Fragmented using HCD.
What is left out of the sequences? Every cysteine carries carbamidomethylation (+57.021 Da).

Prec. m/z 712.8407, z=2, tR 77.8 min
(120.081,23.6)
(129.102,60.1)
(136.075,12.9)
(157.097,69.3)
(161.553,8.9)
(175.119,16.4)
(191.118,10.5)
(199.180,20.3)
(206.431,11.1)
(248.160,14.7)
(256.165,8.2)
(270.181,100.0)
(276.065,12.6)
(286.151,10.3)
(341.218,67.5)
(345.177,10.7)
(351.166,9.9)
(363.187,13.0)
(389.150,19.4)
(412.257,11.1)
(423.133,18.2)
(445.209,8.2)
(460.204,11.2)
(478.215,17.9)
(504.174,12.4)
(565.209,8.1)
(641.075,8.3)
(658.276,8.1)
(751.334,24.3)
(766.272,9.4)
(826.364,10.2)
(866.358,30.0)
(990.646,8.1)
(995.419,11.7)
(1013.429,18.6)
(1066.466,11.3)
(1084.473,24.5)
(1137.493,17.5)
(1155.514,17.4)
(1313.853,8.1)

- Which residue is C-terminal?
  Lysine (K).

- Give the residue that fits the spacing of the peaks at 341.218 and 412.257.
  For a gap of 71.039, the match is alanine (A), with residue mass 71.037.

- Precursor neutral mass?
  1423.667 Da, the result of (m/z minus 1.00728) times 2.

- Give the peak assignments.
  270.181 -> b2, 157.097 -> b1, 341.218 -> b3, 129.102 -> a1, 866.358 -> y7, 1084.473 -> y9, 751.334 -> y6, 120.081 -> imm(F), 389.150 -> int. DCI, 1013.429 -> y8, 423.133 -> int. FDC, 478.215 -> y4, 1137.493 -> y10-H2O, 1155.514 -> y10, 248.160 -> y2, 363.187 -> y3, 276.065 -> int. DC, 504.174 -> int. DCID, 995.419 -> y8-H2O, 1066.466 -> y9-H2O, 460.204 -> y4-H2O, 412.257 -> b4, 345.177 -> y3-H2O, 256.165 -> int. LAA

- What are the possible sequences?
  [+43.0058]-LLAAFDCIDDTK (prob. 99%)

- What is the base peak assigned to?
  The peak at m/z 270.181 is the ion b2, which here means the first 2 residues (LL), charge 1+.

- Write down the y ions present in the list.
  y2, y3, y4, y6, y7, y8, y9 and y10.

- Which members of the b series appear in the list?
  b1, b2, b3 and b4.